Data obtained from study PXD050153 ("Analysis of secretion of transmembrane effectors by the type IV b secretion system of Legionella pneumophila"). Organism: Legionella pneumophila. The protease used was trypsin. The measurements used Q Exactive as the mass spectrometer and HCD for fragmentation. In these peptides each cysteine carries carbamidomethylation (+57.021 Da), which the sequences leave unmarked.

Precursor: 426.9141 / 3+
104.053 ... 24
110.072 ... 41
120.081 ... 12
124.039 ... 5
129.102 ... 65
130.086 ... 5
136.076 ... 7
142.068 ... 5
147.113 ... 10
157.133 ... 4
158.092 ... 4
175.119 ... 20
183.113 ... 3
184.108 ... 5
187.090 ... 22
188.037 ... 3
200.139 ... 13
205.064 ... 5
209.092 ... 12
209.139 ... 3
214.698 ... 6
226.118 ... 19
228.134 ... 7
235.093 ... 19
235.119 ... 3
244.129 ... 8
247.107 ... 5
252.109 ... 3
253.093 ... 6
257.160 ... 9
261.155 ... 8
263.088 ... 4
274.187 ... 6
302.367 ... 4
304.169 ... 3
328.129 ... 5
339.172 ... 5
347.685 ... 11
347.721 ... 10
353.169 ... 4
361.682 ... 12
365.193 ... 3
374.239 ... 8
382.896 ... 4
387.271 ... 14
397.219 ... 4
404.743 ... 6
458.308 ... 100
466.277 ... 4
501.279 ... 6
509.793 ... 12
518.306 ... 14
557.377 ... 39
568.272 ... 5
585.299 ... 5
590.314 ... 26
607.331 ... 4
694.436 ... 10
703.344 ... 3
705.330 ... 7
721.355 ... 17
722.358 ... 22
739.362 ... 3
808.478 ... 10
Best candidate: DKNLNHVAIVR
How sure: 98%
Molecular formula: C55H95N19O16; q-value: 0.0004; Observed mass: 1277.720 Da; Order not shown by the fragments: D1-K2, N3-L4
Marked peaks: y4 (458.308); imm. H (110.072); y5 (557.377); b6 (722.358); y1 (175.119); b2-H2O (226.118); y3 (387.271); y9^2+ (518.306); int(NL-CO) (200.139); y9-NH3^2+ (509.793); b6^2+ (361.682); y6 (694.436); y7 (808.478); y6^2+ (347.721); y2-NH3 (257.160); b2 (244.129); b6-NH3 (705.330); int(NL) (228.134); y7^2+ (404.743); y2 (274.187); b5-NH3 (568.272); b5 (585.299); y1-NH3 (158.092); b6-NH3^2+ (353.169); int(LNH) (365.193); int(NH) (252.109)